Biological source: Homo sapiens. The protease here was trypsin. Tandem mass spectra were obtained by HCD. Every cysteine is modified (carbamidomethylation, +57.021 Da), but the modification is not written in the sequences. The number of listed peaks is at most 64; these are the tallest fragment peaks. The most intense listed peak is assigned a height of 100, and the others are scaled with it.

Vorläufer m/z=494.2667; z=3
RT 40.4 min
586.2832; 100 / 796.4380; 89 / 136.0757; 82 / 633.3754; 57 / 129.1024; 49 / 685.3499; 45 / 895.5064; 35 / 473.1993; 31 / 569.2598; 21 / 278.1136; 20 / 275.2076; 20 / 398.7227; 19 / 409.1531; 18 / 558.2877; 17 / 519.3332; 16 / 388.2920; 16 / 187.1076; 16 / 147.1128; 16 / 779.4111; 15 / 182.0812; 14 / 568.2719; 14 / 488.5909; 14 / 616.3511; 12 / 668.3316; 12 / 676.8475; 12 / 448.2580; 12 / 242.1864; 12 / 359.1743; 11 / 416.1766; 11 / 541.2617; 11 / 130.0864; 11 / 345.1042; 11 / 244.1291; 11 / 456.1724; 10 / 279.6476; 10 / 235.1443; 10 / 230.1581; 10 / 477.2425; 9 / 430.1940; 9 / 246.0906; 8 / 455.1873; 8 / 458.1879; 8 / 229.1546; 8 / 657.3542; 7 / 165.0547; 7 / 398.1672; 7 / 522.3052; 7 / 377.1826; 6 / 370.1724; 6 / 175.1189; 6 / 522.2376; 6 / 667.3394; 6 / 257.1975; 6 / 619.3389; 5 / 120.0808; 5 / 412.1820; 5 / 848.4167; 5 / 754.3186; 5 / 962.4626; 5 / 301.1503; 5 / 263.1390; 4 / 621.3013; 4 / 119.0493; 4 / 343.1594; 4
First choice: KDGN[Deamidated]GIVYNMLKK 0.99
Elemental formula: C65H109N17O20S
Backbone bonds with an ion: 12 of 12
Taxon: Homo sapiens
Residues whose order the peaks leave open: none
Fragment matches:
b6	586.2832
y6	796.4380
Y immonium	136.0757
y5	633.3754
y1-H2O	129.1024
b7	685.3499
y7	895.5064
b5	473.1993
b6-NH3	569.2598
YN internal	278.1136
y2	275.2076
y6(2+)	398.7227
YNM internal	409.1531
a6	558.2877
y4	519.3332
y3	388.2920
y1	147.1128
y6-NH3	779.4111
b6-H2O	568.2719
p-NH3(3+)	488.5909
y5-NH3	616.3511
b7-NH3	668.3316
y12(2+)	676.8475
y7(2+)	448.2580
LK internal	242.1864
NML internal	359.1743
b4	416.1766
y1-NH3	130.0864
DGN[Deamidated]G internal	345.1042
b2	244.1291
b5-NH3	456.1724
VY-CO internal	235.1443
NM internal	246.0906
b5-H2O	455.1873
a7	657.3542
b4-H2O	398.1672
VYN internal	377.1826
YNML internal	522.2376
b7-H2O	667.3394
y2-H2O	257.1975
y11(2+)	619.3389
b8	848.4167
b9	962.4626
b3	301.1503
VY internal	263.1390
GN[Deamidated]GI internal	343.1594